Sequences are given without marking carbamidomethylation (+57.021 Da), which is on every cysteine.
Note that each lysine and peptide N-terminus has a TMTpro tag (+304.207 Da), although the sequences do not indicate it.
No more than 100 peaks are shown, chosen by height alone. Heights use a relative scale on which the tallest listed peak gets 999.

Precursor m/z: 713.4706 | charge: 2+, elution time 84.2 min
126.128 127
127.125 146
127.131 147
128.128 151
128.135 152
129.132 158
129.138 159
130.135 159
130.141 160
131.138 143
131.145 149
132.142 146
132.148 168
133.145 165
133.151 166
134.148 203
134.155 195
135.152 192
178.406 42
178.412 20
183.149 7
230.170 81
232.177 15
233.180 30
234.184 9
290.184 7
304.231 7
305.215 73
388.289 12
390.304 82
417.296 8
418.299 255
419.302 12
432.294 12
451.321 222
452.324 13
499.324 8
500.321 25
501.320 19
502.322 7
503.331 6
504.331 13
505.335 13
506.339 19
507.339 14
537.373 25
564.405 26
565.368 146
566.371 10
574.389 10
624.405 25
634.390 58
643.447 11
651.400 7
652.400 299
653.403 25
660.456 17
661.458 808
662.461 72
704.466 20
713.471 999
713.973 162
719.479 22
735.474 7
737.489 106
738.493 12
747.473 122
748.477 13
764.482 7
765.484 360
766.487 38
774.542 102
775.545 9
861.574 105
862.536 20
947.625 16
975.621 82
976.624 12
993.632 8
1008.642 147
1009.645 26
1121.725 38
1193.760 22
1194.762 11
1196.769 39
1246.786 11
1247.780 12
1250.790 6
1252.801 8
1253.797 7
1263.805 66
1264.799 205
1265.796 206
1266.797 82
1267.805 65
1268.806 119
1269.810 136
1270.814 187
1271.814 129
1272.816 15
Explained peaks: {"126.128": "reporter ion", "127.125": "reporter ion", "127.131": "reporter ion", "128.128": "reporter ion", "128.135": "reporter ion", "129.132": "reporter ion", "129.138": "reporter ion", "130.135": "reporter ion", "130.141": "reporter ion", "131.138": "reporter ion", "131.145": "reporter ion", "132.142": "reporter ion", "132.148": "reporter ion", "133.145": "reporter ion", "133.151": "reporter ion", "134.148": "reporter ion", "134.155": "reporter ion", "135.152": "reporter ion", "305.215": "whole tag", "390.304": "a1", "418.299": "b1", "419.302": "b1 iso1", "451.321": "y1", "452.324": "y1 iso1", "537.373": "a2", "564.405": "y2", "565.368": "b2", "566.371": "b2 iso1", "624.405": "a3", "634.390": "b3-H2O", "643.447": "y3-H2O", "652.400": "b3", "653.403": "b3 iso1", "661.458": "y3", "662.461": "y3 iso1", "704.466": "precursor-H2O++", "713.471": "precursor++", "713.973": "precursor++ iso1", "737.489": "a4", "738.493": "a4 iso1", "747.473": "b4-H2O", "748.477": "b4-H2O iso1", "765.484": "b4", "766.487": "b4 iso1", "774.542": "y4", "775.545": "y4 iso1", "861.574": "y5", "862.536": "b5", "947.625": "a6", "975.621": "b6", "976.624": "b6 iso1", "1008.642": "y6", "1009.645": "y6 iso1"}
Call: LFSLPIK, very strong
Monoisotopic mass: 1424.9252 Da
Backbone bonds with an ion: 6 of 6
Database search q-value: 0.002
Observed mass: 1424.927 Da
Termini: one end was not made by the enzyme
Order not fixed by the main ion series: none

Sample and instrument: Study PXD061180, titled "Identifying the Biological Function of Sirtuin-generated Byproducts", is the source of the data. Source organism: Homo sapiens. Sample details: strain: HCT116; material: cell lysate; extract: soluble fraction after 48-58 °C heat gradient; multiplexed treatments: water control, O-acetyl-ADP-ribose, ADP-ribose, nicotinamide, NAD, AMP (1 mM each). enzyme=trypsin. The peptide ions were fragmented by HCD; the mass spectrometer was Orbitrap Fusion Lumos.